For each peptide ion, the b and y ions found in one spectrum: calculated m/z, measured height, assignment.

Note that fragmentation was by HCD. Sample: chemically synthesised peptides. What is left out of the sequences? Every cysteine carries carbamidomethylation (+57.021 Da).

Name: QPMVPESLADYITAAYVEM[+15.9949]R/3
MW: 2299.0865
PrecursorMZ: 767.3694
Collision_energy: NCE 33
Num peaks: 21
175.119 28 y1
226.119 8 b2
322.154 17 y2
357.159 3 b3
451.197 23 y3
456.228 21 b4
550.265 34 y4
682.323 7 b6
713.329 58 y5
769.355 29 b7
784.366 70 y6
855.403 52 y7
882.439 15 b8
953.476 11 b9
956.451 100 y8
972.475 13 y17++
1068.503 81 b10
1069.535 46 y9
1231.566 29 b11
1347.625 6 y11
1418.662 3 y12

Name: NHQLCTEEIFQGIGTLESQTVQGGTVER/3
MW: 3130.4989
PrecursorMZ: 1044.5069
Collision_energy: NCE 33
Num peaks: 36
175.119 65 y1
252.109 26 b2
304.162 17 y2
380.168 22 b3
403.230 16 y3
493.252 19 b4
504.278 8 y4
506.711 20 b8++
561.299 21 y5
563.253 13 b9++
618.321 76 y6
636.788 6 b10++
653.282 19 b5
700.817 4 b11++
729.328 45 b12++
746.379 87 y7
754.330 9 b6
785.870 8 b13++
845.448 50 y8
883.373 24 b7
946.495 63 y9
1012.415 92 b8
1029.484 6 b18++
1060.553 10 y20++
1125.499 86 b9
1161.586 100 y11
1272.568 44 b10
1290.628 91 y12
1400.626 22 b11
1403.713 32 y13
1457.648 25 b12
1504.760 16 y14
1561.782 58 y15
1570.732 14 b13
1627.753 7 b14
1731.887 12 y17

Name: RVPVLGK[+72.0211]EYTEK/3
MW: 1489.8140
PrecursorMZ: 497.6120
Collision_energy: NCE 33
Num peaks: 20
147.113 18 y1
177.118 5 b3++
256.177 31 b2
276.155 7 y2
353.230 2 b3
377.203 16 y3
411.763 1 b7++
435.216 4 y6++
452.298 100 b4
463.727 1 y7++
520.269 2 y8++
540.266 18 y4
565.382 12 b5
622.404 9 b6
669.309 27 y5
822.520 4 b7
869.425 10 y6
926.447 46 y7
951.562 3 b8
1039.531 7 y8

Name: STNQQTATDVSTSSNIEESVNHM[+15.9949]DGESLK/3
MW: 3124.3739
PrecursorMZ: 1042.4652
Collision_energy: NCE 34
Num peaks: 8
147.113 68 y1
189.087 79 b2
431.188 95 b4
533.293 95 y5
1145.526 69 y10
1232.558 73 y11
1233.550 100 y23++
1361.600 96 y12

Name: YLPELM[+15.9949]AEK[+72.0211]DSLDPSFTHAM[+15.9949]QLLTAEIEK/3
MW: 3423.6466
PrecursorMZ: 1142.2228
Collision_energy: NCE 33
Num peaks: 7
147.113 64 y1
276.155 30 y2
277.155 27 b2
389.239 43 y3
589.319 19 y5
916.467 100 y16++
1399.725 29 y12

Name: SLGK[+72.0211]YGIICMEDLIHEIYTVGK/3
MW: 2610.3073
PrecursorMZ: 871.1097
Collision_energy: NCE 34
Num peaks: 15
147.113 24 y1
201.123 97 b2
204.134 83 y2
258.145 100 b3
303.203 40 y3
404.250 37 y4
458.261 28 b4
567.314 44 y5
680.398 17 y6
809.440 24 y7
946.499 54 y8
1172.667 21 y10
1287.694 22 y11
1416.737 24 y12
1547.777 27 y13

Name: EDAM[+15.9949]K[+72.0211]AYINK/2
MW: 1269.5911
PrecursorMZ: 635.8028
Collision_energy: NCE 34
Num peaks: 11
147.113 100 y1
245.077 16 b2
261.156 73 y2
316.114 11 b3
374.240 28 y3
537.303 22 y4
608.340 38 y5
808.456 37 y6
955.492 6 y7
1010.450 13 b8
1026.529 9 y8

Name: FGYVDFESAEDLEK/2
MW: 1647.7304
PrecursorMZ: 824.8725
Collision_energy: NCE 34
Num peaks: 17
147.113 16 y1
205.097 43 b2
276.155 18 y2
368.160 97 b3
389.239 34 y3
467.229 5 b4
504.266 40 y4
582.256 8 b5
633.309 26 y5
704.346 24 y6
791.378 56 y7
920.421 41 y8
1067.489 52 y9
1182.516 100 y10
1281.584 36 y11
1444.648 4 y12
1501.669 6 y13

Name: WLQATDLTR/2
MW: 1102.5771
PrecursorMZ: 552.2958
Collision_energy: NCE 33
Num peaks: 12
175.119 20 y1
276.167 5 y2
300.171 13 b2
389.251 22 y3
428.229 5 b3
504.278 10 y4
605.325 20 y5
676.362 59 y6
715.341 1 b6
804.421 100 y7
828.425 1 b7
917.505 39 y8

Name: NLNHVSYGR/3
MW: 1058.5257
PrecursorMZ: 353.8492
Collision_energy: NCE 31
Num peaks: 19
116.574 1 y2++
175.119 14 y1
198.106 10 y3++
228.134 7 b2
232.140 83 y2
240.122 1 b4++
241.622 10 y4++
291.156 2 y5++
333.172 1 b6++
359.685 39 y6++
395.204 89 y3
416.707 70 y7++
473.249 13 y8++
479.236 6 b4
482.236 100 y4
578.305 1 b5
581.304 56 y5
718.363 6 y6
832.406 1 y7

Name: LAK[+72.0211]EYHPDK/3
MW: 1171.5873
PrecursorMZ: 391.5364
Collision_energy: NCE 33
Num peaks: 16
147.113 29 y1
180.100 1 y3++
185.128 9 b2
248.629 2 y4++
262.140 29 y2
330.161 18 y5++
339.179 4 b5++
359.193 100 y3
385.245 6 b3
494.740 13 y7++
496.251 14 y4
514.287 1 b4
530.259 3 y8++
659.315 14 y5
788.357 32 y6
988.473 5 y7

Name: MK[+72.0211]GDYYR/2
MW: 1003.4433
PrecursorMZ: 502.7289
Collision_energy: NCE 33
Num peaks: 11
175.119 10 y1
332.164 7 b2
338.182 5 y2
389.185 1 b3
437.209 12 y6++
501.246 31 y3
504.212 1 b4
616.273 7 y4
667.276 1 b5
673.294 100 y5
873.410 44 y6

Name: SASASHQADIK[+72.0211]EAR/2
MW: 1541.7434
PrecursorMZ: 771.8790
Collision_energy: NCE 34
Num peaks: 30
159.076 17 b2
175.119 18 y1
246.108 19 b3
246.156 32 y2
317.146 5 b4
335.151 1 b7++
375.199 9 y3
404.178 4 b5
541.237 17 b6
570.294 43 y9++
575.315 18 y4
613.810 20 y10++
649.328 12 y11++
669.295 20 b7
684.823 2 b13++
688.399 50 y5
692.844 27 y12++
728.363 4 y13++
740.332 7 b8
803.426 32 y6
855.359 16 b9
874.463 92 y7
968.443 7 b10
1002.521 100 y8
1139.580 46 y9
1168.559 6 b11
1226.612 37 y10
1297.602 10 b12
1368.639 2 b13
1384.682 7 y12